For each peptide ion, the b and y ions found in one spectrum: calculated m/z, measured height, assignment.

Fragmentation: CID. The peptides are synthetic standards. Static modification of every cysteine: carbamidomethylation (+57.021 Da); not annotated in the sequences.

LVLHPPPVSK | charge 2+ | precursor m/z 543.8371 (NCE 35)
213.160	4	b2
234.145	4	y2
312.689	3	y6 2+
326.244	1	b3
381.219	17	y7 2+
430.266	2	y4
437.761	12	y8 2+
463.303	33	b4
487.295	3	y9 2+
527.319	5	y5
560.355	1	b5
624.372	100	y6
761.430	12	y7
853.529	6	b8
874.515	5	y8
940.561	2	b9

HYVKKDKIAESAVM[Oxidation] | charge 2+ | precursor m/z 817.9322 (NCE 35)
301.130	7	b2
400.198	2	b3
528.293	4	b4
606.840	2	b10 2+
623.271	4	y6
650.356	4	b11 2+
656.388	9	b5
685.875	11	b12 2+
735.409	100	b13 2+
736.355	43	y7
749.403	5	y13 2+
864.450	2	y8
979.477	4	y9
1012.594	5	b8
1083.631	4	b9
1107.571	5	y10
1212.674	5	b10
1235.666	4	y11
1334.735	7	y12
1370.743	2	b12
1469.811	2	b13

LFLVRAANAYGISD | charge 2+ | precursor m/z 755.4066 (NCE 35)
221.077	6	y2
261.160	3	b2
334.161	4	y3
374.244	4	b3
391.182	10	y4
473.312	3	b4
519.254	5	y10 2+
554.246	28	y5
560.319	5	b10 2+
588.830	33	b11 2+
625.283	25	y6
629.413	15	b5
645.372	100	b12 2+
688.888	61	b13 2+
698.865	15	y13 2+
700.450	9	b6
739.326	14	y7
771.488	34	b7
810.363	3	y8
881.400	7	y9
885.531	29	b8
956.568	45	b9
1037.501	11	y10
1119.631	64	b10
1136.569	7	y11
1176.652	38	b11
1249.654	4	y12
1289.736	35	b12

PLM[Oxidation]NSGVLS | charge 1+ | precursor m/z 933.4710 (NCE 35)
358.180	16	b3
375.224	2	y4
472.222	16	b4
559.254	13	b5
576.299	2	y6
616.276	8	b6
715.344	61	b7
723.334	7	y7
828.428	100	b8
836.418	1	y8

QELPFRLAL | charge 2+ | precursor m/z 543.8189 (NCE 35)
258.108	19	b2
358.726	94	y6 2+
371.193	38	b3
415.268	12	y7 2+
472.324	12	y4
478.272	81	b8 2+
619.393	6	y5
716.445	100	y6
829.529	25	y7

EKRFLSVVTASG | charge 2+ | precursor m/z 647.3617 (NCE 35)
234.108	2	y3
335.156	8	y4
414.246	4	b3
430.753	4	b7 2+
434.225	8	y5
480.287	17	b8 2+
518.793	2	y10 2+
530.811	31	b9 2+
533.293	7	y6
561.314	2	b4
566.330	100	b10 2+
582.840	29	y11 2+
609.846	79	b11 2+
620.325	6	y7
674.398	14	b5
761.430	5	b6
860.499	26	b7
959.567	59	b8
1036.579	3	y10
1060.615	8	b9
1131.652	4	b10

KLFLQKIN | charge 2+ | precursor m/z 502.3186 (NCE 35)
242.186	28	b2
246.145	15	y2
308.195	2	y5 2+
315.702	3	b5 2+
374.240	24	y3
379.750	5	b6 2+
381.729	1	y6 2+
389.255	24	b3
436.292	77	b7 2+
438.271	13	y7 2+
615.382	37	y5
630.397	43	b5
758.492	41	b6
762.451	100	y6
871.576	25	b7
875.535	61	y7

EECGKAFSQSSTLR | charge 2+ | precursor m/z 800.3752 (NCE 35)
288.203	1	y2
389.251	3	y3
419.123	3	b3
476.145	8	b4
563.315	22	y5
591.317	6	y11 2+
604.240	4	b5
671.333	43	y12 2+
675.277	12	b6
691.373	13	y6
735.854	15	y13 2+
778.405	58	y7
822.345	6	b7
909.377	2	b8
925.474	73	y8
996.511	100	y9
1037.436	3	b9
1124.468	8	b10
1181.627	15	y11
1211.500	1	b11
1341.658	3	y12
1425.631	2	b13

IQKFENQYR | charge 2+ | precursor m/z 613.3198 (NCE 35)
242.150	18	b2
338.182	5	y2
370.245	5	b3
466.241	4	y3
492.749	100	y7 2+
517.313	14	b4
556.778	17	y8 2+
580.284	20	y4
646.356	5	b5
709.326	33	y5
760.399	2	b6
856.395	87	y6
888.457	2	b7
984.490	67	y7
1051.521	2	b8

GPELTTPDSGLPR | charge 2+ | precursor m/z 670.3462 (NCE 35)
272.172	9	y2
284.124	9	b3
322.672	1	y6 2+
371.198	1	y7 2+
385.256	3	y3
397.208	9	b4
442.277	4	y4
472.246	1	y9 2+
498.256	17	b5
528.788	2	y10 2+
529.309	10	y5
593.309	3	y11 2+
599.304	30	b6
641.836	8	y12 2+
644.336	5	y6
696.356	3	b7
741.389	100	y7
811.383	7	b8
842.437	56	y8
898.415	5	b9
943.484	49	y9
955.437	2	b10
1056.568	12	y10
1068.521	12	b11
1165.573	1	b12
1185.611	4	y11